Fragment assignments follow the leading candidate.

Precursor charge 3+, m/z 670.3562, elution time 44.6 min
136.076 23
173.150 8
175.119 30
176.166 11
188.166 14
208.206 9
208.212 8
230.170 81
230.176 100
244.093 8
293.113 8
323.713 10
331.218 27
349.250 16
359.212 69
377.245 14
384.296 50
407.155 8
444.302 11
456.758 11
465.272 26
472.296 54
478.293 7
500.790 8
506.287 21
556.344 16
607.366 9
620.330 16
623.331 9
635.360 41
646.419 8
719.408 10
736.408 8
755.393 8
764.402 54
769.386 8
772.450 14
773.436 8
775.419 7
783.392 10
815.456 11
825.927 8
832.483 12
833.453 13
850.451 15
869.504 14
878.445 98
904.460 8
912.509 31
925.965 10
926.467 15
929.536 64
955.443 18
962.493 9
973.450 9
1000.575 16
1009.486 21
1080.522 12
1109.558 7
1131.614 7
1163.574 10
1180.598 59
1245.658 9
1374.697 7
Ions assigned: 175.119 (y1), 646.419 (y3), 323.713 (y3++), 832.483 (y5), 929.536 (y6), 465.272 (y6++), 1000.575 (y7), 500.790 (y7++), 1131.614 (y8), 1245.658 (y9), 623.331 (y9++), 1374.697 (y10), 769.386 (y11++), 825.927 (y12++), 359.212 (b1), 472.296 (b2), 635.360 (b3), 764.402 (b4), 878.445 (b5), 1009.486 (b6), 1080.522 (b7), 815.456 (y5-NH3), 912.509 (y6-NH3), 456.758 (y6-NH3++), 331.218 (a1), 444.302 (a2), 607.366 (a3), 736.408 (a4), 850.451 (a5), 244.093 (EN internal), 293.113 (YE internal), 407.155 (YEN internal), 136.076 (immonium Y), 230.170 (intact tag)
Hits:
1) [TMT6plex]-EIYENMAPGENK[TMT6plex]R 99%
Modifications: a TMT 6/10/11-plex tag on the N-terminus and a TMT 6/10/11-plex tag on K12; Chemical formula: C81[13C]8H143N21[15N]2O27S; Intensity explained: 61%; Backbone bonds with an ion: 10 of 12; Protein's organism: Homo sapiens; Neutral mass: 2008.047 Da; Stretches of unproven order: G9-E10, N11-K12

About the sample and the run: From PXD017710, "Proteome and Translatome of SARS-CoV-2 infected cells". Species sampled: Homo sapiens. Conditions of this sample: run type: fraction series; material: cells; fraction: 3. Protein digestion was performed with trypsin. Spectra were acquired by HCD fragmentation; the instrument was Q Exactive HF.